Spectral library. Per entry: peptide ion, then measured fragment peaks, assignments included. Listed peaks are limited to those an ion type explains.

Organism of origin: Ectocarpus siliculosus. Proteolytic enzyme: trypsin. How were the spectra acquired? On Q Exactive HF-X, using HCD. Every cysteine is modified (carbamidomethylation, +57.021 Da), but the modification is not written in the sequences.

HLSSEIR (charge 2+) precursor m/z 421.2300
[84.045 47] <immonium E-H2O> / [86.097 980] <immonium L/I> / [102.055 53] <immonium E> / [110.072 999] <immonium H> / [112.087 54] <immonium R-NH3> /
[157.110 22] <y1-H2O+> / [158.093 68] <y1-NH3+> / [175.119 361] <y1+> / [223.156 512] <a2+> / [251.150 392] <b2+> /
[271.178 55] <y2-NH3+> / [288.203 360] <y2+> / [304.115 31] <internal-SSE> / [338.186 24] <b3+> / [412.227 77] <precursor-H2O++> /
[417.246 31] <y3+> / [504.278 26] <y4+> / [554.258 32] <b5+> / [573.296 22] <y5-H2O+> / [591.310 401] <y5+> /
[704.394 178] <y6+>
Confidence in the match: 0.99

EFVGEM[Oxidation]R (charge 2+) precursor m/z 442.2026
[72.082 999] <immonium V> / [84.045 92] <immonium E-H2O> / [102.056 165] <a1+> / [112.088 43] <immonium R-NH3> / [120.081 354] <immonium F> /
[157.110 27] <y1-H2O+> / [158.093 43] <y1-NH3+> / [175.119 287] <y1+> / [249.124 384] <a2+> / [258.157 98] <y2-CH4SO+> /
[259.110 72] <b2-H2O+> / [277.119 108] <b2+> / [286.141 60] <internal-VGE> / [304.147 98] <y5++> / [322.155 131] <y2+> /
[358.177 32] <b3-H2O+> / [444.220 399] <y4-CH4SO+> / [451.198 60] <y3+> / [490.211 24] <y4-H2O+> / [508.220 565] <y4+> /
[543.290 226] <y5-CH4SO+> / [607.285 328] <y5+>
Confidence in the match: 0.99

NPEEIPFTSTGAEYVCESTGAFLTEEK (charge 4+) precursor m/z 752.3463
[212.103 167] <b2+> / [215.140 125] <internal-LT> / [230.114 105] <internal-TGA> / [258.109 116] <internal-GAE> / [258.145 141] <y2-H2O+> /
[290.080 239] <internal-CE> / [341.147 135] <b3+> / [387.188 126] <y3-H2O+> / [405.200 123] <y3+> / [453.162 108] <b4-NH3+> /
[470.187 591] <b4+> / [506.245 448] <y4+> / [555.276 103] <a5+> / [566.250 198] <b5-NH3+> / [583.272 999] <b5+> /
[602.312 133] <y5-NH3+> / [619.331 420] <y5+> / [680.329 175] <b6+> / [686.310 129] <y12++> / [766.397 466] <y6+> /
[827.390 271] <b7+> / [837.439 258] <y7+> / [894.458 765] <y8+> / [928.439 181] <b8+> / [995.507 354] <y9+> /
[997.464 111] <b9-H2O+> / [1082.539 458] <y10+> / [1155.502 103] <y21-NH3++> / [1211.584 213] <y11+> / [1371.612 343] <y12+> /
[1373.636 193] <b13+>
Confidence in the match: 0.99

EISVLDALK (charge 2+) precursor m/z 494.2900
[72.081 263] <immonium V> / [84.045 44] <immonium E-H2O> / [84.081 200] <immonium K-NH3> / [86.097 424] <immonium L/I> / [102.055 77] <a1+> /
[129.102 107] <y1-H2O+> / [130.086 86] <y1-NH3+> / [147.113 225] <y1+> / [215.139 999] <a2+> / [225.123 106] <b2-H2O+> /
[243.132 95] <b2+> / [260.196 131] <y2+> / [300.156 154] <internal-LDA> / [300.192 32] <internal-ISV> / [312.155 141] <b3-H2O+> /
[331.234 163] <y3+> / [411.223 41] <b4-H2O+> / [413.241 33] <internal-LDAL> / [415.216 45] <internal-SVLD> / [446.260 218] <y4+> /
[485.286 157] <precursor-H2O++> / [559.345 539] <y5+> / [658.413 121] <y6+> / [745.444 450] <y7+>
Confidence in the match: 0.99

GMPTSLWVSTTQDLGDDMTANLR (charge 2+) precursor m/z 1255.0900
[175.119 80] <y1+> / [181.097 48] <internal-PT-H2O> / [199.108 105] <internal-PT> / [268.129 128] <internal-PTS-H2O> / [270.145 245] <internal-VST-H2O> /
[286.140 84] <internal-PTS> / [288.155 121] <internal-VST> / [288.202 48] <y2+> / [399.224 132] <internal-PTSL> / [402.247 67] <y3+> /
[456.185 63] <b5-H2O+> / [473.283 79] <y4+> / [474.208 79] <b5+> / [569.275 136] <b6-H2O+> / [585.305 143] <internal-PTSLW> /
[587.289 168] <b6+> / [684.372 149] <internal-PTSLWV> / [705.370 216] <y6+> / [745.373 60] <a7+> / [755.358 83] <b7-H2O+> /
[773.365 173] <b7+> / [820.400 216] <y7+> / [844.443 44] <a8+> / [854.428 70] <b8-H2O+> / [872.433 146] <b8+> /
[935.422 58] <y8+> / [992.446 286] <y9+> / [1105.532 268] <y10+> / [1161.559 98] <b11+> / [1220.557 198] <y11+> /
[1348.617 165] <y12+> / [1449.671 258] <y13+> / [1550.713 266] <y14+> / [1619.727 59] <y15-H2O+> / [1620.744 79] <y15-H2O+ isotope> /
[1637.745 999] <y15+> / [1718.806 40] <y16-H2O+> / [1736.816 541] <y16+> / [1922.900 409] <y17+> / [2035.975 66] <y18+>
Confidence in the match: 0.99

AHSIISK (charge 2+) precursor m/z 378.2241
[60.045 99] <immonium S> / [84.082 475] <immonium K-NH3> / [86.097 205] <immonium L/I> / [101.108 59] <immonium K> / [110.072 999] <immonium H> /
[129.103 664] <y1-H2O+> / [130.087 587] <y1-NH3+> / [147.113 819] <y1+> / [181.109 193] <a2+> / [209.104 576] <b2+> /
[216.134 80] <y2-H2O+> / [234.145 250] <y2+> / [278.124 78] <b3-H2O+> / [296.136 88] <b3+> / [314.207 37] <internal-SII> /
[333.701 163] <y6-H2O++> / [342.706 372] <y6++> / [347.229 78] <y3+> / [369.224 95] <precursor-H2O++> / [391.206 111] <b4-H2O+> /
[409.219 68] <b4+> / [547.346 250] <y5+>
Confidence in the match: 0.99